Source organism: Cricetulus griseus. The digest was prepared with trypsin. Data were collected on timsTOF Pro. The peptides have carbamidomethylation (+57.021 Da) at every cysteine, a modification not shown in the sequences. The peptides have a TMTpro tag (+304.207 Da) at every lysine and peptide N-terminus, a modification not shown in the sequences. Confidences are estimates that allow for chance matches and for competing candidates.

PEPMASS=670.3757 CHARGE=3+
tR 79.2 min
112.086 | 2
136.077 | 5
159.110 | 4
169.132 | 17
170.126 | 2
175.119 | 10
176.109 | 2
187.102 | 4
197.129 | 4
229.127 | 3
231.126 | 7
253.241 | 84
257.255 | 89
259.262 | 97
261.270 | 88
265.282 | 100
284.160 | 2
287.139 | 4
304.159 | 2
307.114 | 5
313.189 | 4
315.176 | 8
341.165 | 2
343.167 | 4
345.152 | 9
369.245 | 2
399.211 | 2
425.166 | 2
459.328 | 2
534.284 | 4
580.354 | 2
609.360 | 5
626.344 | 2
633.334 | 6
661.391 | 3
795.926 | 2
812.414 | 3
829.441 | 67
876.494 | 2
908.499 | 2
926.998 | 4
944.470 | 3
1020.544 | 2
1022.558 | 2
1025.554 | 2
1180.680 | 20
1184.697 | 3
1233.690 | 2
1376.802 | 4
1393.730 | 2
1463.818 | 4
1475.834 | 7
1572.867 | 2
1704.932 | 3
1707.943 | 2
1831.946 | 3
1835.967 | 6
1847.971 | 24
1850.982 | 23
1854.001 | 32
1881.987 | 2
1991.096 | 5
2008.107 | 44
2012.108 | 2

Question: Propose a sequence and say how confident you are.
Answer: NDVKDPVSIEER, probability 0.99

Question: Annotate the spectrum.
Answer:
immonium R-17: 112.086
y1: 175.119
y2-17: 287.139
y2: 304.159
b2: 534.284
y11^2+: 795.926
y7-17: 812.414
y7: 829.441
y8: 944.470
b5: 1180.680
b7: 1376.802
b8: 1463.818
y10: 1475.834
y11-18: 1572.867